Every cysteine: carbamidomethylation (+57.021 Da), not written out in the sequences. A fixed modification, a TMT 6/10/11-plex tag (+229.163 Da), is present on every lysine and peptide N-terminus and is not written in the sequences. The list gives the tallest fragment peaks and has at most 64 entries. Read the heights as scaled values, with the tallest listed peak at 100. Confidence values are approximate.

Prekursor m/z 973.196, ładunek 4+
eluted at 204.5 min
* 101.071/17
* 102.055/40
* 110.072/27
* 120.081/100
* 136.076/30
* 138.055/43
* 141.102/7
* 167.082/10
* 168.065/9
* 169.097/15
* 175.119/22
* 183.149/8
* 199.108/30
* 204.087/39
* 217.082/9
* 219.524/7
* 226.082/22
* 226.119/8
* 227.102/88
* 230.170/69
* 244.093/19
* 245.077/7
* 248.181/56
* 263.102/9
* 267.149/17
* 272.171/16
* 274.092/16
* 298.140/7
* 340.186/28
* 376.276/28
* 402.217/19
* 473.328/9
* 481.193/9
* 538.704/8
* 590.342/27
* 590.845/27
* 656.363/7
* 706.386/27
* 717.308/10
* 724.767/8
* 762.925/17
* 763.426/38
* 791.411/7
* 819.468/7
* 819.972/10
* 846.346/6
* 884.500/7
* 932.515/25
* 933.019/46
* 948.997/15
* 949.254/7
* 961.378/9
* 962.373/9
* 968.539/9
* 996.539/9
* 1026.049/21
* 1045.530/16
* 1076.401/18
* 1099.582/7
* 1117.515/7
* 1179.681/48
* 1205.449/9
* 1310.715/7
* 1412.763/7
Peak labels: y1 +R at 175.119 | y8 at 1179.681 | y8++ at 590.342 | y9 +M at 1310.715 | y10++ +T at 706.386 | y11++ +I at 762.925 | y12++ +I at 819.468 | y14++ +PE at 932.515 | b2 +GD at 402.217 | b5-H3PO4 at 717.308 | b6-H3PO4 at 846.346 | b7-H3PO4 at 961.378 | b8-H3PO4 at 1076.401 | b9-H3PO4 at 1205.449 | APE internal at 298.140 | PEI internal at 340.186 | immonium E at 102.055 | immonium H at 110.072 | immonium F at 120.081 | whole tag at 230.170 | y8++ iso1 at 590.845 | y12++ iso1 at 819.972 | y14++ iso1 at 933.019 | b7-H3PO4 iso1 at 962.373
Peptide: GDMS[Phospho]DEDDENEFFDAPEIITMPENLGHKR
ID confidence: good
Other candidates: nothing close
Share of listed intensity explained: 47%
Backbone bonds with an ion: 8 of 28
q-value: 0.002
Organism: Mus musculus
Measured neutral mass: 3888.755 Da
Order not shown by the fragments: G1-D2, M3-A15, P16-E17, P22-K28

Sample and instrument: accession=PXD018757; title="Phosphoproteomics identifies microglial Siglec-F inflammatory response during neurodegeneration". Material from Mus musculus was analysed. Urea lysis, trypsin digestion, TMT 6/10-plex labelling, pTyr IP plus IMAC, pSer/pThr motif IP, high-pH fractionation, Fe-NTA; nanoLC-MS/MS on Q Exactive Plus/HF-X Orbitrap, HCD. Protease: trypsin. Peptide fragmentation: HCD.